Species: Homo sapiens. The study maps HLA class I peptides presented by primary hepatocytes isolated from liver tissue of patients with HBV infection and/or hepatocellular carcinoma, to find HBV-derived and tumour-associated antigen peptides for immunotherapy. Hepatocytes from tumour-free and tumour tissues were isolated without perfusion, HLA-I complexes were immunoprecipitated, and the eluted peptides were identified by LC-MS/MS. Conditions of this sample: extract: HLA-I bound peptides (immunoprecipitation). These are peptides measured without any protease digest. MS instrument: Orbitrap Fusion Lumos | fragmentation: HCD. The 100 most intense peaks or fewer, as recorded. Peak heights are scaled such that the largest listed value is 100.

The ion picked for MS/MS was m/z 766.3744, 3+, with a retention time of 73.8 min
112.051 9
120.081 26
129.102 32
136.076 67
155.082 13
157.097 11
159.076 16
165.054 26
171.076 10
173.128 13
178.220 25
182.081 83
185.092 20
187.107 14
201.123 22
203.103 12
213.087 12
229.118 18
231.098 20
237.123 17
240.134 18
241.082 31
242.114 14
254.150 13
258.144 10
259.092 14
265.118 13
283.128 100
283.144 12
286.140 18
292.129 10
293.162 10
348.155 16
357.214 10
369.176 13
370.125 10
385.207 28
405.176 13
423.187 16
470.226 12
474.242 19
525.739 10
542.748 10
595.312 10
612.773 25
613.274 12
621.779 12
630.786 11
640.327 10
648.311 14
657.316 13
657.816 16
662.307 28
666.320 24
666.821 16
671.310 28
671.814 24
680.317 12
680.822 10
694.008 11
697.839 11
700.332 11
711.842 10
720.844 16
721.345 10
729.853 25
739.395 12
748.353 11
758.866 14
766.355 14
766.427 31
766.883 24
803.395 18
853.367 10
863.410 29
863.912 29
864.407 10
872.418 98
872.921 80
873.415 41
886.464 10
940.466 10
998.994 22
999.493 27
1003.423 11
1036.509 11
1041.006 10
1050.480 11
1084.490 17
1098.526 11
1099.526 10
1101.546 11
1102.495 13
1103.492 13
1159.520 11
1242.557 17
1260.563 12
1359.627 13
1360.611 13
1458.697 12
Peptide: EEEDKKEDVGTVVGIDLGTTY (confidence 99%)
Molecular formula: C98H157N23O40
Matched intensity: 62%
Bond coverage: 10 of 20
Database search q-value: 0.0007
Species: Homo sapiens
Stretches of unproven order: E3-D8, G14-D16, L17-T19
Peak assignments:
- 283.128: y(2)
- 872.418: b(16)^2
- 182.081: y(1)
- 872.921: b(16)^2 M+1
- 136.076: immonium Y
- 873.415: b(16)^2 M+2
- 129.102: internal VG-CO
- 241.082: b(2)-H2O
- 863.912: b(16)-H2O^2 M+1
- 863.410: b(16)-H2O^2
- 385.207: internal VGID
- 671.310: b(12)-H2O^2
- 999.493: b(19)-H2O^2 M+1
- 729.853: b(13)^2
- 671.814: b(12)-H2O^2 M+1
- 998.994: b(19)-H2O^2
- 201.123: internal TV
- 185.092: internal TT-H2O
- 231.098: a(2)
- 286.140: internal GID
- 240.134: internal KE-H2O
- 229.118: internal ID
- 1084.490: b(9)-H2O
- 1242.557: b(11)-H2O
- 720.844: b(13)-H2O^2
- 423.187: y(4)-H2O
- 159.076: internal GT
- 259.092: b(2)
- 1359.627: b(12)
- 265.118: y(2)-H2O
- 1103.492: b(9) M+1
- 173.128: internal TV-CO
- 1102.495: b(9)
- 203.103: internal TT
- 680.317: b(12)^2
- 1260.563: b(11)
- 621.779: b(11)-H2O^2
- 1458.697: b(13)
- 157.097: internal VG
- 1003.423: b(8)
- 1159.520: b(10)
- 630.786: b(11)^2
- 721.345: b(13)-H2O^2 M+1
- 542.748: b(9)-H2O^2
- 680.822: b(12)^2 M+1
- 370.125: b(3)-H2O
- 357.214: internal VGTV
- 258.144: internal KE
- 864.407: b(16)-H2O^2 M+2